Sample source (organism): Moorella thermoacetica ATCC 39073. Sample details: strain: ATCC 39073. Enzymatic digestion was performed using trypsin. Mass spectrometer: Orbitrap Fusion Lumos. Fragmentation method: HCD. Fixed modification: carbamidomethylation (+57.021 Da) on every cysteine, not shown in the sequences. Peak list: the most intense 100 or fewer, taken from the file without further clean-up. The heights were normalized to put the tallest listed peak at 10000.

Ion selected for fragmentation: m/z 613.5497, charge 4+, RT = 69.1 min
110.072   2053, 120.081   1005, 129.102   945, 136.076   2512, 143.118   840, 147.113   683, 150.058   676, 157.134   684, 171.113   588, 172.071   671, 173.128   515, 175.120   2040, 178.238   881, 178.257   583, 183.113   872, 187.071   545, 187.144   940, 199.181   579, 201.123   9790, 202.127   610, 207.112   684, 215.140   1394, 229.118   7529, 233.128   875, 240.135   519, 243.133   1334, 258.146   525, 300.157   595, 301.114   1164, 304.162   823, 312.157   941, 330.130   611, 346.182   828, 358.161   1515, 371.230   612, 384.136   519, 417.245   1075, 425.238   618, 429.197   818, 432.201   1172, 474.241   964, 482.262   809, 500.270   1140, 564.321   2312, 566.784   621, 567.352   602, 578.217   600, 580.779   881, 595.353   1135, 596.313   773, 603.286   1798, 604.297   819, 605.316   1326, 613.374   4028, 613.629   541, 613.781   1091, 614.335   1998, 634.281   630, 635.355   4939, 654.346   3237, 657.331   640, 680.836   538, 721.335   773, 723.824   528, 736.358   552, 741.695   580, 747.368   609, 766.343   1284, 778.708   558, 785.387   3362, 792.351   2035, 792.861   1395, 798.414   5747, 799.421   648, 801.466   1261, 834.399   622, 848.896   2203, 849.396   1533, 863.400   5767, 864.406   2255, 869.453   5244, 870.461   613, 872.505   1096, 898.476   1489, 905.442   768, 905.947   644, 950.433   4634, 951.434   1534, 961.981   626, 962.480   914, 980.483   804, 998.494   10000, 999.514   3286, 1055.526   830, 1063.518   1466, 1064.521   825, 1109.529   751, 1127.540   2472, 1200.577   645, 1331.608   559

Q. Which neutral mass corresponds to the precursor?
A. The neutral mass is 2450.170 Da, from (m/z − 1.00728) × 4.

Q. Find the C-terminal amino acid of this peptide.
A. Arginine, R.

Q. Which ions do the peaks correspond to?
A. y1 = 175.120; y3 = 346.182; y4 = 474.241; y5 = 603.286; y6 = 766.343; y7 = 863.400; y7++ = 432.201; y8 = 950.433; y9 = 1063.518; y10 = 1200.577; y11 = 1331.608; y12++ = 723.824; y13++ = 792.351; y14++ = 848.896; y15++ = 905.442; y16++ = 961.981; y19+++ = 741.695; b2 = 229.118; a2 = 201.123; int GEL = 300.157; int ENG = 301.114; int HDM = 384.136; imm(H) = 110.072; imm(Y) = 136.076; a2 iso1 = 202.127; y14++ iso1 = 849.396; y7 iso1 = 864.406; y15++ iso1 = 905.947; y8 iso1 = 951.434; y16++ iso1 = 962.480; y9 iso1 = 1064.521

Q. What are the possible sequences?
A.
- VENGELILHDMHISPYEQGNR, probability 0.99
Another precursor seems to contribute: VEEAYAFLER (2+, m/z 613.81): y2 = 304.162; b3 = 358.161; y3 = 417.245; b4 = 429.197; y5 = 635.355; y6 = 798.414; y7 = 869.453; y8 = 998.494; y9 = 1127.540